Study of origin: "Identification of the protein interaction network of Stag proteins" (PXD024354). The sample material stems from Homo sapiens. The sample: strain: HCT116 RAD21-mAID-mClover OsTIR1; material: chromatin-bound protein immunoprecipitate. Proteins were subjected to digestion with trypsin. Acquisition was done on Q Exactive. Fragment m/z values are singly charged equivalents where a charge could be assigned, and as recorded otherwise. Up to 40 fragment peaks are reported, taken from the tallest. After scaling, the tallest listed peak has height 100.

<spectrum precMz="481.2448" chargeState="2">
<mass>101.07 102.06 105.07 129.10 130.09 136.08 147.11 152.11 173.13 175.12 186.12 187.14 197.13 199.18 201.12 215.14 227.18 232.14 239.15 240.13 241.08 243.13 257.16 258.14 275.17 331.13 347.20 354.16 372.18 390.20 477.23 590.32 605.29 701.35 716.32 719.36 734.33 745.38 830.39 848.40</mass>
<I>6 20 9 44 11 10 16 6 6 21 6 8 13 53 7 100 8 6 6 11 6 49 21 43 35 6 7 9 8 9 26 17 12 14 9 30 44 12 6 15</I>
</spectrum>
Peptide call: LEELSDQK (confidence 0.99)
Chemical formula: C40H68N10O17
Mass error: -1.4 ppm
Cleavages seen: 7 of 7
Taxon: Homo sapiens
Assigned peaks:
* 101.07 = Q immonium
* 102.06 = E immonium
* 129.10 = y1-18
* 130.09 = y1-17
* 147.11 = y1
* 173.13 = internal LS-28
* 201.12 = internal LS
* 215.14 = a2
* 243.13 = b2
* 257.16 = y2-18
* 258.14 = y2-17
* 275.17 = y2
* 331.13 = internal SDQ
* 354.16 = b3-18
* 372.18 = b3
* 390.20 = y3
* 477.23 = y4
* 590.32 = y5
* 701.35 = y6-18
* 719.36 = y6
* 830.39 = y7-18
* 848.40 = y7